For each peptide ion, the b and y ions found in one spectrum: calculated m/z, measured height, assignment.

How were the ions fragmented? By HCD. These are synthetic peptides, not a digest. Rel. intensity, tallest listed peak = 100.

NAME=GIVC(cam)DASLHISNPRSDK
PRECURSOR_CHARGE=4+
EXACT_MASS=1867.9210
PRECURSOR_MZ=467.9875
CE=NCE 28
147.11,17 y1
169.10,13 y4(3+)
171.11,30 b2
270.18,6 b3
402.20,4 y7(2+)
418.56,4 y11(3+)
442.24,8 y12(3+)
458.75,15 y8(2+)
480.58,18 y13(3+)
505.27,5 y4
527.28,18 y9(2+)
533.92,100 y14(3+)
566.95,55 y15(3+)
583.82,10 y10(2+)
602.33,8 y5
627.33,26 y11(2+)
662.85,30 y12(2+)
720.37,68 y13(2+)
800.38,58 y14(2+)
803.40,17 y7
804.40,5 b15(2+)
916.48,7 y8

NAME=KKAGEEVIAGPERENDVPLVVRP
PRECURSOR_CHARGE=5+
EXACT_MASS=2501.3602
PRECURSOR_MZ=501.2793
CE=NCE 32
116.07,7 y1
129.10,45 b2(2+)
235.66,3 y4(2+)
257.20,6 b2
272.17,7 y2
322.17,4 b6(2+)
328.23,2 b3
340.73,86 y6(2+)
371.24,46 y3
371.71,20 b7(2+)
428.25,22 b8(2+)
463.77,11 b9(2+)
470.31,100 y4
492.28,12 b10(2+)
514.30,6 b5
575.29,14 b16(3+)
583.39,59 y5
605.33,2 b12(2+)
643.34,14 b6
680.45,94 y6
742.41,32 b7
744.41,3 b21(3+)
855.49,11 b8
862.43,76 b16(2+)
911.97,11 b17(2+)
926.53,3 b9

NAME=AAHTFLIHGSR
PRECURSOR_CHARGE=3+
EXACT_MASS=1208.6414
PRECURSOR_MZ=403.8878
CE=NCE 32
143.08,5 b2
175.12,15 y1
228.62,72 y4(2+)
262.15,3 y2
280.14,12 b3
285.16,9 y5(2+)
319.17,87 y3
321.17,1 b6(2+)
341.70,8 y6(2+)
381.19,8 b4
415.24,8 y7(2+)
456.23,100 y4
465.76,10 y8(2+)
528.26,14 b5
534.29,4 y9(2+)
569.32,32 y5
641.34,17 b6
682.40,21 y6
754.42,2 b7
829.47,12 y7
930.52,8 y8

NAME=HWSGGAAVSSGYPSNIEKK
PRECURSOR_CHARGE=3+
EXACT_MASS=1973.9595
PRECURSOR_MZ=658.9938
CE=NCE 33
147.11,9 y1
275.21,12 y2
298.63,2 b6(2+)
324.15,22 b2
334.15,12 b7(2+)
383.69,19 b8(2+)
404.25,6 y3
408.23,39 y7(2+)
411.18,2 b3
427.20,14 b9(2+)
470.72,2 b10(2+)
489.77,6 y8(2+)
517.33,3 y4
518.28,2 y9(2+)
525.22,5 b5
561.79,4 y10(2+)
596.26,30 b6
605.31,5 y11(2+)
667.29,91 b7
718.41,9 y6
766.36,26 b8
815.46,100 y7
826.42,3 y17(2+)
853.40,7 b9
940.43,4 b10
978.53,7 y8
997.45,23 b11
1035.55,18 y9
1122.58,15 y10
1160.51,6 b12
1209.61,23 y11
1308.68,2 y12

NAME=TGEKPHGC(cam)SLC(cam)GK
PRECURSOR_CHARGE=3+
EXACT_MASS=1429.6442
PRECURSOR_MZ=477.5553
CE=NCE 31
147.11,10 y1
159.08,29 b2
204.13,16 y2
288.12,6 b3
325.67,10 b6(2+)
354.18,5 b7(2+)
362.66,1 y6(2+)
364.16,20 y3
434.19,5 b8(2+)
459.70,18 y8(2+)
477.25,12 y4
477.71,9 b9(2+)
508.23,48 y9(2+)
534.25,7 b10(2+)
564.28,21 y5
572.27,36 y10(2+)
614.27,4 b11(2+)
636.79,27 y11(2+)
642.78,3 b12(2+)
650.33,7 b6
665.31,100 y12(2+)
724.31,9 y6
781.33,38 y7
918.39,7 y8
1015.44,22 y9
1067.49,3 b10

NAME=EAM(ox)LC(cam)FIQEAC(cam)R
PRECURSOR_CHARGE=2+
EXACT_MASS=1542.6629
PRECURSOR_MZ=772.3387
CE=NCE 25
175.12,8 y1
201.09,3 b2
335.15,21 y2
348.12,35 b3
406.19,26 y3
461.21,11 b4
535.23,37 y4
542.24,4 y8(2+)
598.78,5 y9(2+)
621.24,9 b5
663.29,81 y5
672.30,22 y10(2+)
707.82,3 y11(2+)
768.31,9 b6
776.37,58 y6
881.39,9 b7
923.44,85 y7
1009.45,4 b8
1083.47,100 y8
1138.49,2 b9
1196.56,51 y9
1209.53,2 b10
1343.59,3 y10

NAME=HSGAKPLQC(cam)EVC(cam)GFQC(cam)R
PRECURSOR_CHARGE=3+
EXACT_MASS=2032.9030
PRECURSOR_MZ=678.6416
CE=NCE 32
175.12,17 y1
225.10,56 b2
282.12,4 b3
289.66,4 b6(2+)
305.64,1 y4(2+)
335.15,15 y2
346.20,7 b7(2+)
353.16,20 b4
410.23,7 b8(2+)
414.17,12 y6(2+)
463.21,15 y3
463.70,2 y7(2+)
481.25,22 b5
490.24,8 b9(2+)
554.76,23 b10(2+)
578.30,1 b6
604.30,9 b11(2+)
608.24,2 y9(2+)
610.28,13 y4
667.30,70 y5
672.27,3 y10(2+)
684.31,2 b12(2+)
691.39,8 b7
712.82,2 b13(2+)
777.34,16 y12(2+)
786.36,2 b14(2+)
819.45,7 b8
827.33,100 y6
841.38,9 y13(2+)
850.39,1 b15(2+)
905.41,13 y15(2+)
926.40,46 y7
948.93,29 y16(2+)
979.48,1 b9
1055.44,25 y8
1108.52,3 b10
1207.59,3 b11
1215.47,38 y9
1343.53,10 y10
1456.61,3 y11
1553.67,21 y12